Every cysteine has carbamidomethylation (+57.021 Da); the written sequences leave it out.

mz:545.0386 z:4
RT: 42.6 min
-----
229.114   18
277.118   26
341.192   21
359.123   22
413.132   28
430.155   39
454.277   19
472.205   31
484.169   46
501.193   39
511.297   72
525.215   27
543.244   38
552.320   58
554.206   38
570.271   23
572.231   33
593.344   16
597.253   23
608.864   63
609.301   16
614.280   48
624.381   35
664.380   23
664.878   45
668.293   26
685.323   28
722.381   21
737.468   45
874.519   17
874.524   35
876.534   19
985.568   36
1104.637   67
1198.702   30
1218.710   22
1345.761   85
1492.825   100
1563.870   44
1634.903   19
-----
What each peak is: 277.118 -> FE internal, 341.192 -> y3, 359.123 -> DNE internal, 430.155 -> DNEA internal, 454.277 -> y4, 472.205 -> b4, 511.297 -> y5, 543.244 -> b5, 552.320 -> y10^2, 597.253 -> b6-NH3, 608.864 -> y11^2, 614.280 -> b6, 624.381 -> y6, 664.380 -> y12-H2O^2, 664.878 -> y12-NH3^2, 668.293 -> b7-NH3, 685.323 -> b7, 737.468 -> y7, 874.524 -> y8, 985.568 -> y9-NH3, 1198.702 -> y11-H2O, 1345.761 -> y12, 1492.825 -> y13, 1563.870 -> y14, 1634.903 -> y15
Best hit: IDNEAAAFELTQHLIGLGHK (confidence 0.99)
Modifications: none
Molecular formula: C97H153N27O30
Calculated monoisotopic mass: 2176.1277 Da
Precursor error: -1.1 ppm
Share of listed intensity explained: 70%
Cleavages seen: 13 of 19
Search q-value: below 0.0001
Protein match: Transcriptional regulator xylR (xylR, A0A0H3CCI6)
Taxon: Caulobacter vibrioides
Precursor neutral mass: 2176.125 Da
Order not fixed by the main ion series: I1-E4, T11-Q12, G18-K20

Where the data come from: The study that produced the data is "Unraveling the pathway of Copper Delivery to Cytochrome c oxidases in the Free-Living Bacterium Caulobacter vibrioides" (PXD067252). The biological source of the sample is Caulobacter vibrioides NA1000. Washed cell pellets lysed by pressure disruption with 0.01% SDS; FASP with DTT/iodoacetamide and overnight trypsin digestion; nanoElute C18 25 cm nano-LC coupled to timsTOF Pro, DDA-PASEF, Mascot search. The sample: strain: NA1000; material: whole cells. The proteins underwent trypsin digestion. The instrument was timsTOF Pro.